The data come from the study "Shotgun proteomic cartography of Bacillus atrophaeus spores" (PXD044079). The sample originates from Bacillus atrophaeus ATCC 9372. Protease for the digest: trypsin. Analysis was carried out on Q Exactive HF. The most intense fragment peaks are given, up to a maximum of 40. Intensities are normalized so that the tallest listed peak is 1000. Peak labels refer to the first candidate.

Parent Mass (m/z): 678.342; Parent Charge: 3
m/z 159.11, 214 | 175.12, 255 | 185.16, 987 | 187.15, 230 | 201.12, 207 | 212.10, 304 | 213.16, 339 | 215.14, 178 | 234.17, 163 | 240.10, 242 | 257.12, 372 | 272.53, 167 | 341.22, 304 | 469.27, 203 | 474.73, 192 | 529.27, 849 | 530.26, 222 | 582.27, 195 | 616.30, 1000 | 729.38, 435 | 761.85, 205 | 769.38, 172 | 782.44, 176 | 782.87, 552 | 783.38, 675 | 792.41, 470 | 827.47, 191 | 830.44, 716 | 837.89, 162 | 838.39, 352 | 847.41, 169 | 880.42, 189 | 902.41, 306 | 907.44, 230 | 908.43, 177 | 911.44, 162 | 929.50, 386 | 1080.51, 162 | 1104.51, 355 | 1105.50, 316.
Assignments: 616.30 -> y6; 185.16 -> a2; 529.27 -> y5; 830.44 -> y8; 782.87 -> y14++; 729.38 -> y7; 929.50 -> y9; 257.12 -> QQ internal; 1104.51 -> b9; 838.39 -> y15-NH3++; 213.16 -> b2; 902.41 -> y16-NH3++; 212.10 -> PN internal; 341.22 -> b3; 187.15 -> TI-CO internal; 201.12 -> VT internal; 469.27 -> b4; 215.14 -> TI internal; 1080.51 -> y10; 837.89 -> y15-H2O++
Best candidate: VLQQPNC(+57.02)LEVTISPNGNK and a sodium ion in place of a proton (+21.982 Da), position not fixed by the fragments - highly likely, 90%
Protein's organism: Bacillus atrophaeus
Precursor neutral mass: 2032.004 Da